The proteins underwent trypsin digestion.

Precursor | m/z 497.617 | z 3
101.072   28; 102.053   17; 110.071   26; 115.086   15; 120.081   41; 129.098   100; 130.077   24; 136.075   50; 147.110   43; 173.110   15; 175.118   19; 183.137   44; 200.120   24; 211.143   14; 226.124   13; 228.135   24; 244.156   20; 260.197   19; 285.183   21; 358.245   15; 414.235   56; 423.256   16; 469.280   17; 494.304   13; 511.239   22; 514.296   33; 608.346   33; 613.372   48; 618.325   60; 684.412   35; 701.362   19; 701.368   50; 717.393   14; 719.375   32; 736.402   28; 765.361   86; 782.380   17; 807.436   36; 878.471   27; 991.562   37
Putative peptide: KAQVSVAAQNAYLK
Match probability: 99%
Not ruled out: none in contention
Modified residues: none
Molecular formula: C66H111N19O20
Monoisotopic mass: 1489.8253 Da
Cleavages seen: 8 of 13
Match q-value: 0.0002
Neutral mass: 1489.829 Da
Assignments:
101.072   28 = Imm-Q; 102.053   17 = unknown; 110.071   26 = unknown; 115.086   15 = unknown; 120.081   41 = unknown; 129.098   100 = unknown; 130.077   24 = unknown; 136.075   50 = Imm-Y; 147.110   43 = unknown; 173.110   15 = unknown; 175.118   19 = unknown; 183.137   44 = unknown; 200.120   24 = unknown; 211.143   14 = unknown; 226.124   13 = unknown; 228.135   24 = unknown; 244.156   20 = unknown; 260.197   19 = y2; 285.183   21 = unknown; 358.245   15 = unknown; 414.235   56 = int QVSV; 423.256   16 = y3; 469.280   17 = unknown; 494.304   13 = y4; 511.239   22 = unknown; 514.296   33 = b5; 608.346   33 = y5; 613.372   48 = b6; 618.325   60 = unknown; 684.412   35 = b7; 701.362   19 = unknown; 701.368   50 = unknown; 717.393   14 = unknown; 719.375   32 = y6-NH3; 736.402   28 = y6; 765.361   86 = unknown; 782.380   17 = unknown; 807.436   36 = y7; 878.471   27 = y8; 991.562   37 = unknown